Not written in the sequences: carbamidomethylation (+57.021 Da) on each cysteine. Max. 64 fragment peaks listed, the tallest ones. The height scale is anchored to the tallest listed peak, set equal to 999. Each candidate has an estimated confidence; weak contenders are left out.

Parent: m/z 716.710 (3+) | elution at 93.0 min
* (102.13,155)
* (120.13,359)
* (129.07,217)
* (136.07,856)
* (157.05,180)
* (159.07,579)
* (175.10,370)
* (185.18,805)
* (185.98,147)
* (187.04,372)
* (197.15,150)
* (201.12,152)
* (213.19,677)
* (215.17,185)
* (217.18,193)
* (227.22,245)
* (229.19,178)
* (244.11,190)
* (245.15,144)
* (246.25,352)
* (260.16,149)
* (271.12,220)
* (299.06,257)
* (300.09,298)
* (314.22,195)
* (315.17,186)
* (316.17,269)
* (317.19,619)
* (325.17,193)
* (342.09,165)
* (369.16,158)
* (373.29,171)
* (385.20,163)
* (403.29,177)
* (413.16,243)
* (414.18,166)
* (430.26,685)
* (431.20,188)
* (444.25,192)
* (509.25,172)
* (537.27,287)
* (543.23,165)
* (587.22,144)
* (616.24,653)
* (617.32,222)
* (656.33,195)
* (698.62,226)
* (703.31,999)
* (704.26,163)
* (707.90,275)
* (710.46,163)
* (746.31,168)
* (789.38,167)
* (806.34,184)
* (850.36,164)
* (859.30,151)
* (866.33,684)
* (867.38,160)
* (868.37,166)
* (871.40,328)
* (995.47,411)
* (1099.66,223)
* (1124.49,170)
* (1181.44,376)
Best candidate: IVVGPAPFSVGEEYSWLAAR, 99%
PTMs: none; Formula: C101H150N24O28; Cleavages seen: 14 of 19; Measured neutral mass: 2147.108 Da
Explained peaks: y1 at 175.10; y2 at 246.25; y3 at 317.19; y4 at 430.26; y5 at 616.24; y6 at 703.31; y7 at 866.33; y8 at 995.47; y9 at 1124.49; y10 at 1181.44; y14²⁺ at 806.34; b2 at 213.19; b4 at 369.16; b6 at 537.27; b9 at 868.37; y2-NH3 at 229.19; y4-NH3 at 413.16; b9-H2O at 850.36; a2 at 185.18; imm F at 120.13; imm Y at 136.07; imm W at 159.07; y4 iso1 at 431.20; y5 iso1 at 617.32; y6 iso1 at 704.26; y7 iso1 at 867.38

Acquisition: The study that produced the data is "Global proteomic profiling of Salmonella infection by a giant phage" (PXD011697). Organism(s): Salmonella phage SPN3US. Sample conditions: material: cells; medium: M9CA medium with glucose. Protein digestion was performed with trypsin. The mass spectrometer used for acquisition was Orbitrap Fusion Lumos. The fragment scans are low resolution (about ±0.5 m/z).